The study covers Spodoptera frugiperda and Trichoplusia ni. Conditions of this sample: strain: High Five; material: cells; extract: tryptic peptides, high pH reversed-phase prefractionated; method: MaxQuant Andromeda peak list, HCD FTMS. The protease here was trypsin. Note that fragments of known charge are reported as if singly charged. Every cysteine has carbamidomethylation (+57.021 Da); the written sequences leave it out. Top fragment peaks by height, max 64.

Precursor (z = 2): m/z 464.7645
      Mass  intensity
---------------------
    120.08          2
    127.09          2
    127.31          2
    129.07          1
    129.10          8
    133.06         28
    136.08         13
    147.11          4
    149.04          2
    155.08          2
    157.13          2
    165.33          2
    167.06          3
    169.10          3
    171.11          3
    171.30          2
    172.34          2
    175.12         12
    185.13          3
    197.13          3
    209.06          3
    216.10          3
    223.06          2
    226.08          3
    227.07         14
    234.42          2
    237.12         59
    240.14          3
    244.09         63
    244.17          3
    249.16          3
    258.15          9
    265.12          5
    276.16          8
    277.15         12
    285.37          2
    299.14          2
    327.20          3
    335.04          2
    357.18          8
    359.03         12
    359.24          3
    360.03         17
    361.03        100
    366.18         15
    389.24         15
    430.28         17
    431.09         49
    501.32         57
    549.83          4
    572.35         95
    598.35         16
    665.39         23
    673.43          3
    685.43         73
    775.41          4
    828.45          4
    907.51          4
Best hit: DQLAAALAR (confident)
Molecular formula: C39H69N13O13
Precursor error: +0.7 ppm
Explained intensity: 44%
Bond coverage: 6 of 8
Assigned peaks: int(LA-CO) (157.13), y(1) (175.12), int(LA) (185.13), a(2) (216.10), b(2)-H2O (226.08), b(2)-NH3 (227.07), b(2) (244.09), int(LAAA) (327.20), b(3) (357.18), y(3) (359.24), y(4) (430.28), y(5) (501.32), y(6) (572.35), y(7) (685.43)